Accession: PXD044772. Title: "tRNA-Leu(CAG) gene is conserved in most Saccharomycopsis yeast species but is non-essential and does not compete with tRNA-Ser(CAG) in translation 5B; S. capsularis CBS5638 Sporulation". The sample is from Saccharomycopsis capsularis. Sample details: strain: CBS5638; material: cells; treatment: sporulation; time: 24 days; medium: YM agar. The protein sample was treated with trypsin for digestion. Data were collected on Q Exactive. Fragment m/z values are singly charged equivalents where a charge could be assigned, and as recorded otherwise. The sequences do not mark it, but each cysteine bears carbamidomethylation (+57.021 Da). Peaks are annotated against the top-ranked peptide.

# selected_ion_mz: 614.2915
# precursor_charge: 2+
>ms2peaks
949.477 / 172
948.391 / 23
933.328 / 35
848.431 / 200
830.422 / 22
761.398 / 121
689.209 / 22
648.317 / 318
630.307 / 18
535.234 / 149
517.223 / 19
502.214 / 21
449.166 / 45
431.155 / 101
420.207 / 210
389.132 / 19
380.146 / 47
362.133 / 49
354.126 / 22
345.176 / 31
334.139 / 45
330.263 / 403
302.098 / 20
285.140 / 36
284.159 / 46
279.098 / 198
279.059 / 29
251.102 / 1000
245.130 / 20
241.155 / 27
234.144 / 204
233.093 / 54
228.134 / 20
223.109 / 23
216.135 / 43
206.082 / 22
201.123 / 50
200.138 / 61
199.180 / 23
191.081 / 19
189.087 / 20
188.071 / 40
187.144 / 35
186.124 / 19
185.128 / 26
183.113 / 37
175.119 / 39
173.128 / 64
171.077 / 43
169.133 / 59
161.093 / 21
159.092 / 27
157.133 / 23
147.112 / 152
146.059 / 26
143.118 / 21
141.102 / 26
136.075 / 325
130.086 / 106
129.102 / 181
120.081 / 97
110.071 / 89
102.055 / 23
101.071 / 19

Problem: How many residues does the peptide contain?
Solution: Its length is 11 residues.

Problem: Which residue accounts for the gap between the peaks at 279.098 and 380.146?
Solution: The gap comes to 101.048. The residue that fits is threonine (T), residue mass 101.048.

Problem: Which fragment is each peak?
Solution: 102.055: Imm-E; 129.102: y1-18; 130.086: y1-17; 136.075: Imm-Y; 147.112: y1; 161.093: int. TS-28; 171.077: int. TS-18; 173.128: int. SI-28; 183.113: int. SI-18; 189.087: int. TS; 201.123: int. SI; 216.135: y2-18; 234.144: y2; 251.102: a2; 279.098: b2; 302.098: int. DGE; 345.176: y3-18; 362.133: b3-18; 380.146: b3; 389.132: int. DGES; 420.207: y4; 449.166: b4-18; 517.223: y5-18; 535.234: y5; 630.307: y6-18; 648.317: y6; 761.398: y7; 830.422: y8-18; 848.431: y8; 949.477: y9

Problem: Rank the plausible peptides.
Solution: DYTSILDGESK
Conf.: 99%

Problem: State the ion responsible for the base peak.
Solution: The ion a2 gives the peak at m/z 251.102; it corresponds to the first 2 residues (DY), charge 1+, minus CO.

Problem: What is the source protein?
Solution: Vacuolar protein sorting-associated protein 1 (DASC09_013730, A0AAV5QIS5, Saccharomycopsis crataegensis), residues 353 to 363.

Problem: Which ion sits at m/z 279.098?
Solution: Peak m/z 279.098 -> b2: the first 2 residues (DY), charge 1+.

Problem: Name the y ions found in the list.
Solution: y1, y2, y4, y5, y6, y7, y8 and y9.